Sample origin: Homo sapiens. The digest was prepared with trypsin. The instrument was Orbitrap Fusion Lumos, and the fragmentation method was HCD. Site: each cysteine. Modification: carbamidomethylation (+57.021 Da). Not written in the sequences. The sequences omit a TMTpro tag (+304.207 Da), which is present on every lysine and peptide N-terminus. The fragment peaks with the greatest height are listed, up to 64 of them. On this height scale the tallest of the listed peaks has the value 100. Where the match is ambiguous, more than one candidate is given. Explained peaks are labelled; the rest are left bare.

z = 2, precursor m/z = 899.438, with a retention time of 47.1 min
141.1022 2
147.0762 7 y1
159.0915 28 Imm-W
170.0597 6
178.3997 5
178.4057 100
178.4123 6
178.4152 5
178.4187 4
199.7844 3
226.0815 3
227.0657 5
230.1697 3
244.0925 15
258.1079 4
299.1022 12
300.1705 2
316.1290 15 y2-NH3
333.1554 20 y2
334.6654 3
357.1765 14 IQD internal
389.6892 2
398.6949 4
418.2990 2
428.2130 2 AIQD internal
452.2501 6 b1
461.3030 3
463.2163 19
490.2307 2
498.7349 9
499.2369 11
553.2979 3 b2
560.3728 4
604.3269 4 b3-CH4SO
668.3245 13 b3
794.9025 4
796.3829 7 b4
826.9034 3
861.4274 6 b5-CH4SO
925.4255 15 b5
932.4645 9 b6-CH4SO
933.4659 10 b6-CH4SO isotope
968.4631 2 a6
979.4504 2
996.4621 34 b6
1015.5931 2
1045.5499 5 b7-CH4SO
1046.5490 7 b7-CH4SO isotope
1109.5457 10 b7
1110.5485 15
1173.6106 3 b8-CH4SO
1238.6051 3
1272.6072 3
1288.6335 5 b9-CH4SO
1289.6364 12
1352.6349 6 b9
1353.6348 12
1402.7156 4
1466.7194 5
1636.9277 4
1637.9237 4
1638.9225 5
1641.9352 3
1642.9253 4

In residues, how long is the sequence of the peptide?
Residues: 12.

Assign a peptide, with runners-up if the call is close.
M(+15.99)TDQEAIQDLWQ
Confidence in the match: secure, 99%

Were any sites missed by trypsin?
Zero.

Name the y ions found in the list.
y1 and y2.

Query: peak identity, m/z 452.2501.
The signal at m/z 452.2501 is annotated b1: the first residue (M), charge 1+.